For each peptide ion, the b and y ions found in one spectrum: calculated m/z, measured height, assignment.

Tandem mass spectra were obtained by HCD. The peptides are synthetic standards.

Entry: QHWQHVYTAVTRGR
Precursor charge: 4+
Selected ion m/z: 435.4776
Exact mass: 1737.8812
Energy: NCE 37
462.257(100) y8²⁺
511.791(51) y9²⁺
380.725(43) y7²⁺
175.119(22) y1
580.320(17) y10²⁺
452.204(16) b3
330.201(12) y6²⁺
387.216(12) y10³⁺
232.140(10) y2
266.125(9) b2
760.442(9) y7
659.395(7) y6
923.506(7) y8
644.349(6) y11²⁺
130.085(3) y3³⁺
489.289(3) y4
588.358(3) y5
294.682(2) y5²⁺
451.223(2) b11³⁺

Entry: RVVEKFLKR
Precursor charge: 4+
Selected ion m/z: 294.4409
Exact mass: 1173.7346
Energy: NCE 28
256.177(100) b2
563.366(79) y4
416.298(36) y3
175.119(29) y1
303.214(29) y2
346.234(18) y5²⁺
355.245(18) b3
410.756(18) y6²⁺
282.187(7) y4²⁺
691.461(7) y5
460.290(6) y7²⁺
380.229(5) b6²⁺
484.288(4) b4
612.383(3) b5
307.196(2) y7³⁺
820.504(2) y6

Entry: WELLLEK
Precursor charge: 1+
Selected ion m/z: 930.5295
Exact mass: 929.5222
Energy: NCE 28
429.213(100) b3
542.297(71) b4
389.239(59) y3
316.129(48) b2
502.324(45) y4
615.408(39) y5
784.424(24) b6
655.381(20) b5
276.155(12) y2
147.113(10) y1

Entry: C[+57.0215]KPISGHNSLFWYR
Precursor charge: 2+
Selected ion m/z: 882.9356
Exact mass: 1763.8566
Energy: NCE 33
738.873(100) y12²⁺
1476.738(93) y12
1266.601(55) y10
289.133(29) b2
985.489(28) y7
633.804(26) y10²⁺
175.119(25) y1
1179.569(24) y9
1122.548(18) y8
871.446(15) y6
671.330(14) y4
524.262(12) y3
338.182(11) y2
1379.686(11) y11
561.778(9) y8²⁺
690.346(8) y11²⁺
784.414(8) y5
802.920(6) y13²⁺
386.186(4) b3
590.288(3) y9²⁺
499.270(2) b4
643.323(2) b6

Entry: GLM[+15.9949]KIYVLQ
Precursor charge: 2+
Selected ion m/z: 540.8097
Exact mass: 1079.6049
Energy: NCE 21
934.543(100) b8
147.076(92) y1
821.459(70) b7
260.160(51) y2
910.507(25) y7
722.391(18) b6
559.327(15) b5
455.757(13) y7²⁺
467.775(11) b8²⁺
763.471(11) y6
359.229(9) y3
522.292(9) y4
171.113(7) b2
318.148(6) b3
411.233(5) b7²⁺
446.243(4) b4
512.299(2) y8²⁺
635.376(2) y5

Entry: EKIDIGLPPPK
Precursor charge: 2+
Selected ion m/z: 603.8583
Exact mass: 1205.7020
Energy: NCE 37
438.271(100) y4
341.218(48) y3
244.166(25) y2
371.229(13) b3
258.145(7) b2
836.488(7) y8
147.113(6) y1
608.377(6) y6
769.445(6) b7
949.572(6) y9
486.256(3) b4
721.461(3) y7
539.337(2) y10²⁺
656.361(2) b6

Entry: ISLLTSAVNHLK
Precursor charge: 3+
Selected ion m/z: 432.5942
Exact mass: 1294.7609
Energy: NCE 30
869.484(100) y8
201.123(97) b2
768.436(77) y7
681.404(35) y6
511.299(31) y4
610.367(27) y5
435.246(26) y8²⁺
491.788(25) y9²⁺
982.568(25) y9
314.207(22) b3
397.256(22) y3
147.113(20) y1
384.722(14) y7²⁺
260.197(11) y2
591.846(10) y11²⁺
341.206(7) y6²⁺
548.330(4) y10²⁺
305.687(3) y5²⁺

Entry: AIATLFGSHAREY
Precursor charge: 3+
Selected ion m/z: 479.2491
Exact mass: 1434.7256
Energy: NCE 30
626.309(100) y11²⁺
483.725(87) y8²⁺
819.374(74) y7
185.128(61) b2
966.443(58) y8
540.267(55) y9²⁺
590.791(31) y10²⁺
410.191(24) y7²⁺
538.262(21) y4
675.321(21) y5
762.353(16) y6
256.166(13) b3
1079.527(12) y9
467.225(9) y3
338.164(7) y5²⁺
381.680(6) y6²⁺
357.213(2) b4
182.081(1) y1
470.297(1) b5

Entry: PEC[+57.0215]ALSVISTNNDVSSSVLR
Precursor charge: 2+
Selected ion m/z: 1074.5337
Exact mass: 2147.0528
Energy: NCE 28
1278.628(100) y12
1391.713(84) y13
571.254(46) b5
458.170(40) b4
870.439(32) b8
1577.813(32) y15
658.286(27) b6
387.133(26) b3
1191.596(26) y11
1090.549(25) y10
757.355(22) b7
648.367(18) y6
1490.781(18) y14
747.436(14) y7
976.506(13) y9
175.119(8) y1
561.336(8) y5
957.471(8) b9
862.463(7) y8
1690.897(7) y16
227.103(6) b2
288.203(3) y2
474.303(3) y4
387.271(2) y3

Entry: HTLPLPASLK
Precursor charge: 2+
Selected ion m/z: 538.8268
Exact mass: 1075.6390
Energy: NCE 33
515.319(100) y5
239.114(81) b2
725.456(81) y7
147.113(68) y1
838.540(53) y8
939.587(35) y9
562.335(28) b5
347.229(17) y3
260.197(16) y2
352.198(16) b3
817.457(11) b8
930.541(10) b9
730.425(7) b7
628.403(6) y6
330.197(4) b6²⁺

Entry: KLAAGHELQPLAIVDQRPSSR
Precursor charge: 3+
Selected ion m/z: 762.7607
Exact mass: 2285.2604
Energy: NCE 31
365.701(100) y6²⁺
952.011(49) y17²⁺
854.971(44) y15²⁺
790.449(41) y14²⁺
1023.048(40) y19²⁺
923.500(31) y16²⁺
730.395(30) y6
987.529(30) y18²⁺
669.878(29) y12²⁺
1556.880(15) b15
733.907(12) y13²⁺
948.526(12) b9
446.236(11) y4
175.119(10) y1
1079.590(10) y20²⁺
578.341(9) b6
384.261(8) b4
441.282(7) b5
474.767(7) b9²⁺
615.354(7) b12²⁺
242.186(4) b2
313.223(4) b3
579.835(4) b11²⁺
671.896(4) b13²⁺
820.468(4) b8
944.491(4) y8
1057.575(3) y9
1128.612(3) y10

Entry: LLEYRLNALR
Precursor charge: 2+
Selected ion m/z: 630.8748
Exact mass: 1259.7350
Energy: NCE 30
453.269(100) y7²⁺
175.119(65) y1
1086.631(34) b9
227.175(26) b2
973.547(17) b8
586.367(14) y5
356.218(9) b3
473.283(8) y4
675.382(8) b5
902.509(8) b7
359.240(6) y3
517.791(5) y8²⁺
574.333(5) y9²⁺
288.203(3) y2
487.277(3) b8²⁺
451.758(2) b7²⁺
1034.574(2) y8